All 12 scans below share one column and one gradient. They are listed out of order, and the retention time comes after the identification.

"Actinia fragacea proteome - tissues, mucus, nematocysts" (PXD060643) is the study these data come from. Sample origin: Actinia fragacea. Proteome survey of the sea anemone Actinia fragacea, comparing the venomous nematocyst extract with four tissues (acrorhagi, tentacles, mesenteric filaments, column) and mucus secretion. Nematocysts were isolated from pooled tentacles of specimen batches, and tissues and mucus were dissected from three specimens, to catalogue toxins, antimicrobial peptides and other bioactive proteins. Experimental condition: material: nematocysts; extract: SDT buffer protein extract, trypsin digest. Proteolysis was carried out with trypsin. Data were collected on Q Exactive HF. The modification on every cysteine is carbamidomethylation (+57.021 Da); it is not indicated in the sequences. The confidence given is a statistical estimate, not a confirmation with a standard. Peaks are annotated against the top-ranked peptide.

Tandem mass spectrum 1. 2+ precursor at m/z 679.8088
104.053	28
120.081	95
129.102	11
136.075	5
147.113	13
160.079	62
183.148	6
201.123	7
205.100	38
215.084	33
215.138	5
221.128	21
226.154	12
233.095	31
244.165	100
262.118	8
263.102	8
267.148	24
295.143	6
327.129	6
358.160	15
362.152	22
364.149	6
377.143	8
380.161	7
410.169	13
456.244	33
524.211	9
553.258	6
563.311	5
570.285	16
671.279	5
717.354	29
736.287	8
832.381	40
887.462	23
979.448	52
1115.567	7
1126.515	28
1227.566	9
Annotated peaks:
147.113 y1
244.165 y2
456.244 y4
570.285 y5
717.354 y6
832.381 y7
979.448 y8
1126.515 y9
1227.566 y10
233.095 b2
380.161 b3
129.102 y1-H2O
226.154 y2-H2O
553.258 y5-NH3
215.084 b2-H2O
362.152 b3-H2O
205.100 a2
262.118 internal FN
263.102 internal FD
267.148 internal FF-CO
295.143 internal FF
327.129 internal NPD
377.143 internal DFN
410.169 internal FFD
524.211 internal FDFN
104.053 immonium M
120.081 immonium F
Likeliest peptide: MTFFDFNPDPK - 99%
Elution time: 69.5 minutes

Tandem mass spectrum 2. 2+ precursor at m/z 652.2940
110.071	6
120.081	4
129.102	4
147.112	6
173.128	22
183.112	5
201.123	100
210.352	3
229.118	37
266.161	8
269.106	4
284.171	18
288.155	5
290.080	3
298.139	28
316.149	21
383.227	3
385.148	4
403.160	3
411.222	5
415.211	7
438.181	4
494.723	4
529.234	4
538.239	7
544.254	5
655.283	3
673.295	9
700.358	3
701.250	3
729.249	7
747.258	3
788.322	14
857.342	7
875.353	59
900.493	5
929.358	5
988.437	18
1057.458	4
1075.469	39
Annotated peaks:
147.112 y1
284.171 y2
415.211 y3
544.254 y4
673.295 y5
788.322 y6
875.353 y7
438.181 y7++
988.437 y8
494.723 y8++
1075.469 y9
538.239 y9++
229.118 b2
316.149 b3
129.102 y1-H2O
266.161 y2-H2O
655.283 y5-H2O
857.342 y7-H2O
1057.458 y9-H2O
529.234 y9-H2O++
298.139 b3-H2O
411.222 b4-H2O
201.123 a2
288.155 a3
269.106 internal MH
110.071 immonium H
Likeliest peptide: DLSLSDEEMHK - 99%
Elution time: 31.1 minutes

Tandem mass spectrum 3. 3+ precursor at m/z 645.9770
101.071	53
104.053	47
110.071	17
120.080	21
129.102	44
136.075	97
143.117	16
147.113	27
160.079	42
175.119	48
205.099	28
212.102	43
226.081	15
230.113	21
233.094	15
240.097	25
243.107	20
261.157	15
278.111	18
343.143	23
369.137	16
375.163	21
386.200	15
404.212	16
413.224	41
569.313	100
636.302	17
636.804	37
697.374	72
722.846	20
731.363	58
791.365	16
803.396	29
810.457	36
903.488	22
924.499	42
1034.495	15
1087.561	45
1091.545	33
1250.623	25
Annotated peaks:
175.119 y1
413.224 y3
569.313 y5
697.374 y6
810.457 y7
924.499 y8
1087.561 y9
1250.623 y10
731.363 y12++
233.094 b2
722.846 y12-NH3++
343.143 b3-H2O
205.099 a2
212.102 internal NP
230.113 internal TQ
243.107 internal QN
278.111 internal NY
375.163 internal PNY
386.200 internal QGVT
101.071 immonium Q
104.053 immonium M
110.071 immonium H
136.075 immonium Y
Likeliest peptide: MTQNPNYYNLQGVTHR - 99%
Elution time: 36.9 minutes

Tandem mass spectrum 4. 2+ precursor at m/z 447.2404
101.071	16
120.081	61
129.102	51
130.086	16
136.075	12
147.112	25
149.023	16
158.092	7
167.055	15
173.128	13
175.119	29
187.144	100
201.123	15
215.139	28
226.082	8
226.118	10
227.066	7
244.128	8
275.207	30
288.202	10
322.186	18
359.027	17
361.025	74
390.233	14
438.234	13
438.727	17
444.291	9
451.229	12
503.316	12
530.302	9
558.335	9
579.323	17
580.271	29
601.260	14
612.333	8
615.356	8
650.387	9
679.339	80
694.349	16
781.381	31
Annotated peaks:
175.119 y1
322.186 y2
451.229 y3
580.271 y4
679.339 y5
215.139 b2
158.092 y1-NH3
187.144 a2
438.234 precursor-H2O++
438.727 precursor-NH3++
120.081 immonium F
Likeliest peptide: TLVEEFR - 99%
Elution time: 37.6 minutes

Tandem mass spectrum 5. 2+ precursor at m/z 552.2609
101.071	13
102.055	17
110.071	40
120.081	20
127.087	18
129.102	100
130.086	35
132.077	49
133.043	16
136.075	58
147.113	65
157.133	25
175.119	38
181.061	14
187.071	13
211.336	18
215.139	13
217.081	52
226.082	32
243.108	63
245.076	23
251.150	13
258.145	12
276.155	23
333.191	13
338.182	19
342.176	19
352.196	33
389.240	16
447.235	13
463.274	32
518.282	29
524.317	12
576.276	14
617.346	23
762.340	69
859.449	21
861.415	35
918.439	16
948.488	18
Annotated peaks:
147.113 y1
333.191 y2
447.235 y3
576.276 y4
762.340 y6
861.415 y7
243.108 b2
342.176 b3
129.102 y1-H2O
130.086 y1-NH3
226.082 b2-NH3
101.071 immonium Q
102.055 immonium E
Likeliest peptide: NQVGEENWK - 99%
Elution time: 20.3 minutes

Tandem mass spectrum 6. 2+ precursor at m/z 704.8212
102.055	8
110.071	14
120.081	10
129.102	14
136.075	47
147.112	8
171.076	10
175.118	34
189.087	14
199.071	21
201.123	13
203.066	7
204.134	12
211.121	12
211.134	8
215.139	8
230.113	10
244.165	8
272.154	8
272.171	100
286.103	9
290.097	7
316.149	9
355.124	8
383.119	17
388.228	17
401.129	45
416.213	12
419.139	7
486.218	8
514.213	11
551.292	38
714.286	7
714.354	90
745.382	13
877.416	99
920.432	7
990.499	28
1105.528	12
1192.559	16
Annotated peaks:
175.118 y1
388.228 y3
551.292 y4
714.354 y5
877.416 y6
990.499 y7
1105.528 y8
1192.559 y9
419.139 b4
199.071 b2-H2O
286.103 b3-H2O
401.129 b4-H2O
514.213 b5-H2O
102.055 a1
189.087 a2
203.066 internal SD
290.097 internal SSD
316.149 internal SDL
136.075 immonium Y
Likeliest peptide: ESSDLYYYNVR - 99%
Elution time: 42.7 minutes

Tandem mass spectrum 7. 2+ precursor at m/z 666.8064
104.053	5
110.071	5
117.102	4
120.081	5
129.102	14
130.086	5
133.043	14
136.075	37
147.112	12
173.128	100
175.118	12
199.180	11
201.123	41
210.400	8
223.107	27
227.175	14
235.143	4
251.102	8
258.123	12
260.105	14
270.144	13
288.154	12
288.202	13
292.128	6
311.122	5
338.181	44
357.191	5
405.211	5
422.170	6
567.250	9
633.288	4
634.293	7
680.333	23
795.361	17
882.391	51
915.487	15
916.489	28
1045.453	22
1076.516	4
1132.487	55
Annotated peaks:
175.118 y1
338.181 y2
567.250 y4
680.333 y5
795.361 y6
882.391 y7
1045.453 y8
1132.487 y9
201.123 b2
288.154 b3
270.144 b3-H2O
173.128 a2
223.107 internal SY-CO
251.102 internal SY
136.075 immonium Y
Likeliest peptide: SLSYSDLNDYR - 99%
Elution time: 45.2 minutes

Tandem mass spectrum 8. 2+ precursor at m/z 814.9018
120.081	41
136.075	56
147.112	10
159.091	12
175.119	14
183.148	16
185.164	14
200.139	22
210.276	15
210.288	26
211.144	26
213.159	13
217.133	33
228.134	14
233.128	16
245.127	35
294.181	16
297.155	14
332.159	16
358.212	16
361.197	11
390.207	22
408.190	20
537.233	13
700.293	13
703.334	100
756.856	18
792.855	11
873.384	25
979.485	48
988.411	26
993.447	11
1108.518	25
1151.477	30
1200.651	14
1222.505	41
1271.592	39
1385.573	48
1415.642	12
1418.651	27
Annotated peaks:
175.119 y1
390.207 y3
703.334 y6
979.485 y8
1108.518 y9
1271.592 y10
1418.651 y11
211.144 b2
358.212 b3
183.148 a2
217.133 internal PF-CO
245.127 internal PF
408.190 internal PFY
537.233 internal PFYE
700.293 internal PFYEY
120.081 immonium F
136.075 immonium Y
Likeliest peptide: LPFYEYLPTDTNR - 99%
Elution time: 66.5 minutes

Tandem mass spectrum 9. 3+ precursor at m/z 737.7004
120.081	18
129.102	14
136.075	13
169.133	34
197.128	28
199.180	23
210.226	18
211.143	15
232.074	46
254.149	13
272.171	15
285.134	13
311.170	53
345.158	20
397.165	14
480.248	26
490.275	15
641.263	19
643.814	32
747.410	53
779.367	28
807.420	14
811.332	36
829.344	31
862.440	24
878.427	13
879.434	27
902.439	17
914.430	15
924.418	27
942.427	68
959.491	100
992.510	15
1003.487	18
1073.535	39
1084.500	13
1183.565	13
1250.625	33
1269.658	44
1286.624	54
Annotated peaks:
272.171 y2
490.275 y4
747.410 y7
862.440 y8
959.491 y9
480.248 y9++
1073.535 y10
1269.658 y12
285.134 b2
641.263 b6
829.344 b8
942.427 b9
811.332 b8-H2O
924.418 b9-H2O
914.430 a9
169.133 internal PV-CO
197.128 internal PV
211.143 internal LP
311.170 internal PVN
120.081 immonium F
Likeliest peptide: HFSGPDSTLPVNPDGSLAFPR - 99%
Likely interfering peptide: ACIIGLDGGAPWTSAGHANAFK (3+), giving b2 232.074, b3 345.158, y9 902.439, y10 1003.487, y12 1286.624
Elution time: 60.9 minutes

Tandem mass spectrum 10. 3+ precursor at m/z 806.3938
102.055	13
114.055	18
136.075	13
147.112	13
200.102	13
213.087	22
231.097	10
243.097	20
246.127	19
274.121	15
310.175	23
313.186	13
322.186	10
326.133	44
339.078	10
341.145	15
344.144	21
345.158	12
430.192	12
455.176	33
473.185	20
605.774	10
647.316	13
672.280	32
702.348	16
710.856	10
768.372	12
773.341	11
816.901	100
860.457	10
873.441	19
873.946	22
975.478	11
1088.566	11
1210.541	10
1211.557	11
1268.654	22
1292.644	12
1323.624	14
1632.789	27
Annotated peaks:
147.112 y1
310.175 y2
860.457 y7
975.478 y8
1088.566 y9
1292.644 y11
710.856 y12++
768.372 y13++
1632.789 y14
816.901 y14++
873.441 y15++
114.055 b1
243.097 b2
344.144 b3
473.185 b4
672.280 b6
702.348 y12-NH3++
326.133 b3-H2O
455.176 b4-H2O
200.102 internal QA
213.087 internal PD
231.097 internal ET
313.186 internal QAI
341.145 internal PDQ
430.192 internal TEQA
102.055 immonium E
136.075 immonium Y
873.946 y15++ 13C
Likeliest peptide: (ac)-AETEQAIPDQGFIDHATQIYK - 99%
Elution time: 68.3 minutes

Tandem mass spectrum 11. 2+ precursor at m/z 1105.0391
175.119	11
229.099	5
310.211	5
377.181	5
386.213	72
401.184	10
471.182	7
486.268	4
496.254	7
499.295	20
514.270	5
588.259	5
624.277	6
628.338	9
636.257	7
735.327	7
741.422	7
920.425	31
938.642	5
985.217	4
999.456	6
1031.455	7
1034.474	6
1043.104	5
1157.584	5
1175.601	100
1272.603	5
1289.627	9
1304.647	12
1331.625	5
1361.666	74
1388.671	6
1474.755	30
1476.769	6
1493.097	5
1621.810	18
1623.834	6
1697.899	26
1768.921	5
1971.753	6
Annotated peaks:
175.119 y1
386.213 y3
499.295 y4
628.338 y5
741.422 y6
1175.601 y10
1304.647 y11
1361.666 y12
1474.755 y13
1621.810 y14
588.259 b6
735.327 b7
1034.474 b10
1157.584 y10-H2O
377.181 internal TQF
Likeliest peptide: VDGSTQFLGEPSSYIEIPNR - 99%
Elution time: 68.1 minutes

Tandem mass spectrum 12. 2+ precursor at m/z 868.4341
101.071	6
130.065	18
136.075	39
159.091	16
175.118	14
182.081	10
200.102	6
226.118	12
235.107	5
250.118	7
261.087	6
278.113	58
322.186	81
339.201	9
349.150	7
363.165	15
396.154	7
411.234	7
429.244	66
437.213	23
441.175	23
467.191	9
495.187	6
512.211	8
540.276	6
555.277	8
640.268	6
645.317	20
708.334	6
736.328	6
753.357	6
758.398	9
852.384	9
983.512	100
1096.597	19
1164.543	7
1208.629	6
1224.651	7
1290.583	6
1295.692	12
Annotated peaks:
429.244 y4
645.317 y6
758.398 y7
983.512 y9
1096.597 y10
1224.651 y11
1295.692 y12
278.113 b2
441.175 b3
512.211 b4
640.268 b5
753.357 b6
411.234 y4-H2O
540.276 y5-H2O
261.087 b2-NH3
495.187 b4-NH3
736.328 b6-NH3
1290.583 b11-NH3
250.118 a2
200.102 internal AQ
226.118 internal PQ
235.107 internal YA
339.201 internal QLP
349.150 internal NYA
363.165 internal YAQ
555.277 internal PQISE
101.071 immonium Q
136.075 immonium Y
Likeliest peptide: YNYAQLPQISEPQGK - 99%
Elution time: 51.0 minutes